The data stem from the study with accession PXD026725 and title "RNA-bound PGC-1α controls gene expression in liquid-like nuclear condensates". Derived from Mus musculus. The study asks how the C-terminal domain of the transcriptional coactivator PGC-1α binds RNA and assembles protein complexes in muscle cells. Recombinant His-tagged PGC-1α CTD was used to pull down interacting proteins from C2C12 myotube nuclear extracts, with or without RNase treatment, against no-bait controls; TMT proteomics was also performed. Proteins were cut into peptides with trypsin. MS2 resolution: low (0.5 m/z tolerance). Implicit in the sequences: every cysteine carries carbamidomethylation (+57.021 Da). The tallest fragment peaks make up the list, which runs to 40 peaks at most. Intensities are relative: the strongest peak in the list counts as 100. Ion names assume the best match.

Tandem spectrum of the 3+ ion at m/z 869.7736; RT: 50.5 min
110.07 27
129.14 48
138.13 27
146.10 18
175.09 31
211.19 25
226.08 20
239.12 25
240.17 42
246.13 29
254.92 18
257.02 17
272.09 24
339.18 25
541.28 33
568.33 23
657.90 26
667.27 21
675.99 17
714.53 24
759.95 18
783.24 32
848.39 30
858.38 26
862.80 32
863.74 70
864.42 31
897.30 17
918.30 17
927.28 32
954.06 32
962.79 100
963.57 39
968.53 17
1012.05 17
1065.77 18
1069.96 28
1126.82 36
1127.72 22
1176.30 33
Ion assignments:
y1: 175.09
y2: 246.13
y11^2: 657.90
y12^2: 714.53
y13^2: 783.24
y14^2: 862.80
y15^2: 927.28
y16^2: 962.79
y17^2: 1012.05
y19^2: 1126.82
y20^2: 1176.30
b2: 257.02
b2^2: 129.14
b2-18: 239.12
b2-17: 240.17
b3-17: 339.18
b5-17: 568.33
b6-17: 667.27
b15-18^2: 858.38
b16^2 or y15-18^2: 918.30
imm(H): 110.07
Plausible peptides:
#1 QQVDNVAQCHIQLAQTLREEAR (prob. 99%)
Mods: only the fixed ones | Formula: C107H179N37O37S | Bonds covered: 11 of 21 | From protein: Proline-serine-threonine phosphatase-interacting protein 2 (Pstpip2, Q99M15) | Position in protein: 82-103 | Species: Mus musculus | Measured neutral mass: 2606.299 Da | Residues the ladder does not order: D4-N5, Q12-E20